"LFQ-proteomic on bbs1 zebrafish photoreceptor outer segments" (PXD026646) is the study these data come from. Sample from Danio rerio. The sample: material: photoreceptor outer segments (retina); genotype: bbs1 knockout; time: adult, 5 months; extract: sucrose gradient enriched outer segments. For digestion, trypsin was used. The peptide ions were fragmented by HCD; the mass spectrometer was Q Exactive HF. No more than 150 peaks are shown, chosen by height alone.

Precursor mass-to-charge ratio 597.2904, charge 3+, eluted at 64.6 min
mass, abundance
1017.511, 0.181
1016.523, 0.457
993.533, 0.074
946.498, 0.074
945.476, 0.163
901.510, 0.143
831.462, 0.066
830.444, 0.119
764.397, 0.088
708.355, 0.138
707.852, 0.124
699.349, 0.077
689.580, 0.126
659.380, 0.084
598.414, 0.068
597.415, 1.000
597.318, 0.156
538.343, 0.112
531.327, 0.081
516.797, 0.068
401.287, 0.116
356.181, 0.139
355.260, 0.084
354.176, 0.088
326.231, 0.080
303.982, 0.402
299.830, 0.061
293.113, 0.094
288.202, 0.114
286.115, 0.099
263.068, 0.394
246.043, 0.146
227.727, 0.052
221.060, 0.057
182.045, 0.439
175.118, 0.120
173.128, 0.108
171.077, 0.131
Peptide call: DM(ox)LGGNGIADEYHIIR
Confidence: 99%
Not ruled out: -
PTMs: oxidation on M2 | Formula: C76H120N22O26S | Monoisotopic mass: 1788.8465 Da | Precursor error: +1.6 ppm | Explained intensity: 26% | Bond coverage: 8 of 15 | Precursor neutral mass: 1788.849 Da
Peak identities: 175.118 = y1 +R | 288.202 = y2 +I | 401.287 = y3 +I | 538.343 = y4 +H | 830.444 = y6 +EY | 945.476 = y7 +D | 707.852 = y13^2+ | 764.397 = y14^2+ +L | 263.068 = b2 +DM(ox) | 286.115 = internal-GGNG | 708.355 = y13^2+ iso1